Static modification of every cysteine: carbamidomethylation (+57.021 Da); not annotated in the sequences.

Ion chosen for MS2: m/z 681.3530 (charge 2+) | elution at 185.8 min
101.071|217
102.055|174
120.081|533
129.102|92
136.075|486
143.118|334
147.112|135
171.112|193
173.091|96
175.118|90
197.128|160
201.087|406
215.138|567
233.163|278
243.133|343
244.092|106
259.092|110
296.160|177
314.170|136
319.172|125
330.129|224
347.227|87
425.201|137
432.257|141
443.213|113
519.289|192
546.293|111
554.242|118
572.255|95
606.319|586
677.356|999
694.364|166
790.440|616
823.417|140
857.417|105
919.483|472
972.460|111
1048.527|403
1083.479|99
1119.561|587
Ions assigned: 175.118: y1 +R | 319.172: y3 +SG | 432.257: y4 +L | 519.289: y5 +S | 606.319: y6 +S | 677.356: y7 +A | 790.440: y8 +L | 919.483: y9 +E | 1048.527: y10 +E | 1119.561: y11 +A | 243.133: b2 +EL | 314.170: b3 +A | 443.213: b4 +E | 572.255: b5 +E | 296.160: b3-H2O | 425.201: b4-H2O | 554.242: b5-H2O | 102.055: a1 | 215.138: a2 | 173.091: AE-CO internal | 201.087: AE internal | 259.092: EE internal | 330.129: AEE internal
Candidates:
#1 ELAEELASSLSGR [90%]
Precursor error: +5.9 ppm
Bonds covered: 10 of 12
Protein match: Myosin-11 (MYH11, P35749)
Residues: 1712-1724
Precursor neutral mass: 1360.691 Da

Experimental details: The material is from Homo sapiens. Recorded for this sample: fraction: 04. Peptides were fragmented with HCD.